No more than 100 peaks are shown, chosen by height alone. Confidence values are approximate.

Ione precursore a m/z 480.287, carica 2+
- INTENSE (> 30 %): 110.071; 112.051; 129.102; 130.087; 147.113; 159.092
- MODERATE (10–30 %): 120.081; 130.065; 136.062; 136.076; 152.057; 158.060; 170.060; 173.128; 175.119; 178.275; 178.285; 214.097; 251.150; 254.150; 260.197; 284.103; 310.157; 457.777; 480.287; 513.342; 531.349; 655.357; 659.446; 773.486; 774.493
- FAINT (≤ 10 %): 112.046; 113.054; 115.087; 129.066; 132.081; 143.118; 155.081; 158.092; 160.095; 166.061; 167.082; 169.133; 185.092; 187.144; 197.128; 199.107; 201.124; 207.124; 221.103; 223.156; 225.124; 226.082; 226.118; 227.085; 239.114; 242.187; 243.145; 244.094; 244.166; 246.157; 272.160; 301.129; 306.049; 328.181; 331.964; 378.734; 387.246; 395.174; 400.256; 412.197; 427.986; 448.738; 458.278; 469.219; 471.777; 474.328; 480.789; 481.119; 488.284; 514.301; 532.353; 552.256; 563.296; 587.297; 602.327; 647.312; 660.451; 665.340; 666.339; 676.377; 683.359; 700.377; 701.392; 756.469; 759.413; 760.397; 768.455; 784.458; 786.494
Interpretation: WNKGTILK (99%)
Mods: none | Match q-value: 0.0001 | Measured neutral mass: 958.559 Da | Order not shown by the fragments: none
Marked peaks: [(129.102, "y(1)-H2O"), (130.087, "y(1)-NH3"), (147.113, "y(1)"), (159.092, "imm(W)"), (160.095, "imm(W) iso1"), (242.187, "y(2)-H2O"), (254.150, "int(GTI-H2O)"), (260.197, "y(2)"), (272.160, "int(GTI)"), (284.103, "b(2)-NH3"), (301.129, "b(2)"), (378.734, "y(7)-NH3^2"), (387.246, "y(7)^2"), (400.256, "int(KGTI)"), (412.197, "b(3)-NH3"), (469.219, "b(4)-NH3"), (471.777, "prec-NH3^2"), (474.328, "y(4)"), (480.287, "prec^2"), (480.789, "prec^2 iso1"), (513.342, "y(5)-H2O"), (531.349, "y(5)"), (532.353, "y(5) iso1"), (587.297, "b(5)"), (659.446, "y(6)"), (660.451, "y(6) iso1"), (700.377, "b(6)"), (773.486, "y(7)"), (774.493, "y(7) iso1")]

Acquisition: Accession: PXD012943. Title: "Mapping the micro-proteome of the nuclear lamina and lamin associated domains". The origin of the sample is Mus musculus. Enzyme used for proteolysis: trypsin. MS instrument: LTQ Orbitrap | fragmentation: HCD.